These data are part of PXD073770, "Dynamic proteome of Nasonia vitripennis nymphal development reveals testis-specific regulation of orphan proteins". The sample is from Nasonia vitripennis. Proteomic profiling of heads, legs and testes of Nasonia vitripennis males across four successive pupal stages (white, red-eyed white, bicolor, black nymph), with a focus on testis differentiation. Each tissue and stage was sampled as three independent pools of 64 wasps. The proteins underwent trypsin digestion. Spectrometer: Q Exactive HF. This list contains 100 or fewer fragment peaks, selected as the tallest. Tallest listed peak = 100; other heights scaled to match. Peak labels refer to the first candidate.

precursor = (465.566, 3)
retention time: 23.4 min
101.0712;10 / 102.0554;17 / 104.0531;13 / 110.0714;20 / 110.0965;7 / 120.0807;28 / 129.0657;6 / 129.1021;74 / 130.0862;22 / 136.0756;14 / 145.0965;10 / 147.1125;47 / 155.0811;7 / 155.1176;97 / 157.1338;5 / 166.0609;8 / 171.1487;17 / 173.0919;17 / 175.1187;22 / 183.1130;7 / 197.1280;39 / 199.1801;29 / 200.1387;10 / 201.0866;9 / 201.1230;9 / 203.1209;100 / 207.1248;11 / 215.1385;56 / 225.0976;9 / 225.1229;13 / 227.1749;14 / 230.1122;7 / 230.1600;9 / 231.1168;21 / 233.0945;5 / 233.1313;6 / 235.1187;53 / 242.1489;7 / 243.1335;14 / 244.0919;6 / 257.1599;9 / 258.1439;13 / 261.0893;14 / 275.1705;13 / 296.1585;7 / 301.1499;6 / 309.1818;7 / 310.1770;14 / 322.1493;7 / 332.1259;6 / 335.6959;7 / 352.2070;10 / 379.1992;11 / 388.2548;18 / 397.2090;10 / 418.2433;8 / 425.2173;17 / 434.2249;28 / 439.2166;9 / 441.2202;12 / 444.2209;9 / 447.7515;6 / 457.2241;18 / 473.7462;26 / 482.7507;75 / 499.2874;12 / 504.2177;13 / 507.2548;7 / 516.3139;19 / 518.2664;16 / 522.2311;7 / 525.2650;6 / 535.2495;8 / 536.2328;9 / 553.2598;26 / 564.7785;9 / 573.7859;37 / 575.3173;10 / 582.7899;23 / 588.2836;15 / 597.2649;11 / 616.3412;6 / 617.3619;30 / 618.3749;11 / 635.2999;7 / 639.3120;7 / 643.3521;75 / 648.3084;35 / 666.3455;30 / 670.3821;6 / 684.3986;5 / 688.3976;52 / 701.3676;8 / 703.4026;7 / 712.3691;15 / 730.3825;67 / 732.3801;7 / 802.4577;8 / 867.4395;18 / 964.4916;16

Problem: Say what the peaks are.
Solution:
y1 +R: 175.1187
y4 +SVG: 418.2433
y6 +PQ: 643.3521
y7 +S: 730.3825
y8 +H: 867.4395
y8^2: 434.2249
y9 +P: 964.4916
y9^2: 482.7507
y10^2 +A: 518.2664
y11^2 +E: 582.7899
y12^2 +M: 648.3084
b2 +VM: 231.1168
y7-18: 712.3691
y8-18^2: 425.2173
y9-18^2: 473.7462
y11-18^2: 573.7859
y12-18^2: 639.3120
a2: 203.1209
internal PHS: 322.1493
internal MEA: 332.1259
immonium Q: 101.0712
immonium E: 102.0554
immonium M: 104.0531
immonium H: 110.0714

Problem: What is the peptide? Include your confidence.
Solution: VMEAPHSPQSVGR
P(correct): 0.99
Probable co-eluting peptide: ELATQIQK, 2+, precursor 465.77. Ions: y1 147.1125, b2 243.1335, y2 275.1705, y3 388.2548, y4 516.3139, y5 617.3619, y6 688.3976